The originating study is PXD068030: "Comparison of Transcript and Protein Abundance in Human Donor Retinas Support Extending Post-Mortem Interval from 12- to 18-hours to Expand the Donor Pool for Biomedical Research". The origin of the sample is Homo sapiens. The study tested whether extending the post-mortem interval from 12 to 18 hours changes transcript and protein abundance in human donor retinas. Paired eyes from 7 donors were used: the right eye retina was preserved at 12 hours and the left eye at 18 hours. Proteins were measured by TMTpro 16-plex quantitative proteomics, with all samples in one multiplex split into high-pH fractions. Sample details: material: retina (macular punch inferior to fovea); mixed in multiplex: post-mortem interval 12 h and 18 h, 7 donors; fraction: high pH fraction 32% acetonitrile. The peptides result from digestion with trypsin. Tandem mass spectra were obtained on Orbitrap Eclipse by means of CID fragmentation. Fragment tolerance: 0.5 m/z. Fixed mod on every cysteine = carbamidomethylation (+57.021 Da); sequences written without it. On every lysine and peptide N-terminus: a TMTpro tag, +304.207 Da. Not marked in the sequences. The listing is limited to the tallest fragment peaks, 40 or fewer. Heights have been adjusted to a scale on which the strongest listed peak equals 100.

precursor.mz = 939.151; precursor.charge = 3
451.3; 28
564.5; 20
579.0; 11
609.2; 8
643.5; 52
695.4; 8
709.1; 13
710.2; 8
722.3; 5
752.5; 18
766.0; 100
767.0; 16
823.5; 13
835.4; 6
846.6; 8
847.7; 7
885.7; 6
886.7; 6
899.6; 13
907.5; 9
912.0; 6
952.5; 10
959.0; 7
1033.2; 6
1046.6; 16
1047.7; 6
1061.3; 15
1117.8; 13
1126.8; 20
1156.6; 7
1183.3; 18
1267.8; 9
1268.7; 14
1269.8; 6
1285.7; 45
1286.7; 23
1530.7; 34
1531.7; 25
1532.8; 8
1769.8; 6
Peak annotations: {"766.0": "y11 2+ or b10 2+", "643.5": "y9 2+", "1285.7": "y9 or b8", "1530.7": "b10 or y11", "451.3": "y1", "1126.8": "b17 2+", "564.5": "y2", "752.5": "y4", "1183.3": "b18 2+", "1046.6": "y6", "1061.3": "b16 2+", "1268.7": "y9-NH3", "823.5": "b4", "709.1": "y10 2+", "899.6": "y5", "1117.8": "b17-H2O 2+ or y7", "579.0": "b7 2+", "952.5": "b5", "1267.8": "b8-H2O", "695.4": "y3", "1156.6": "b7", "959.0": "b14 2+", "1047.7": "y6 13C", "1769.8": "b13", "885.7": "b13 2+", "1269.8": "y9-NH3 13C"}
Leading candidate: EYIIEGFENMPAAFM(ox)GMLK (99%)
Elemental formula: C116[13C]14H201N23[15N]4O35S3; Share of listed intensity explained: 78%; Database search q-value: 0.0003; From protein: Prostaglandin reductase 1 (PTGR1, Q14914); Species: Homo sapiens; Observed mass: 2814.431 Da